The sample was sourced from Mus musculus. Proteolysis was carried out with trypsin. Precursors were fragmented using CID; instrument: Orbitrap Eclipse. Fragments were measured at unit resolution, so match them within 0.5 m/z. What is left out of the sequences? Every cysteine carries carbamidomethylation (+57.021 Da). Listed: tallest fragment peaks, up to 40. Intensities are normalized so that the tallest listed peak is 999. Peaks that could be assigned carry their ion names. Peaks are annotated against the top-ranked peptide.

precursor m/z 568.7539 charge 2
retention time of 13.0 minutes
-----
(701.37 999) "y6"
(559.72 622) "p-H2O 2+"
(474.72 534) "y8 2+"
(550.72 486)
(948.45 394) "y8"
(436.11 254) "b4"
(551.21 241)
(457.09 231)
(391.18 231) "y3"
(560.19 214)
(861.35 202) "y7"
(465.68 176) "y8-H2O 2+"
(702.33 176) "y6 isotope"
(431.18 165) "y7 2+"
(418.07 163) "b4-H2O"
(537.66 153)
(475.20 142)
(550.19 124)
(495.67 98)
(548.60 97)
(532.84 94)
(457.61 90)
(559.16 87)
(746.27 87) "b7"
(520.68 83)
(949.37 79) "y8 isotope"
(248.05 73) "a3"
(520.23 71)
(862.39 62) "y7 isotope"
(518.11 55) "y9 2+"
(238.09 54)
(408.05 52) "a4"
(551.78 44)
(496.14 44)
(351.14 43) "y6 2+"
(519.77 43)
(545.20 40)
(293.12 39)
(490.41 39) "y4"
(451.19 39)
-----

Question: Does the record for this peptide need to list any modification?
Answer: Nope.

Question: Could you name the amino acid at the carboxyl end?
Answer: Arginine, R.

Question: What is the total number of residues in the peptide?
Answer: The peptide is 10 residues long.

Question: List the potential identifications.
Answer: TSSCPNVSER
How sure: confident
Alternative assignments: nothing close

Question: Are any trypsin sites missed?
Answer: Zero.